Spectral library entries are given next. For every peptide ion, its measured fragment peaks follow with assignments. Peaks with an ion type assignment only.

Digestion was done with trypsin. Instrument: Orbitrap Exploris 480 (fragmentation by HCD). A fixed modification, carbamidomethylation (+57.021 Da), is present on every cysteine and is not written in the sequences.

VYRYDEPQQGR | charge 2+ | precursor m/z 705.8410
136.076 210 Y immonium
158.092 177 y1-NH3
175.119 999 y1
232.141 63 y2
235.143 198 a2
263.140 93 b2
402.216 74 b3-NH3
419.240 98 b3
585.310 500 y5
656.315 69 y10^2
696.338 133 y6-H2O
697.330 623 b5
714.355 374 y6
798.377 52 a6
826.372 356 b6
829.386 75 y7
992.449 236 y8
1051.480 139 b8
1131.511 147 y9-NH3
Estimated confidence: 0.99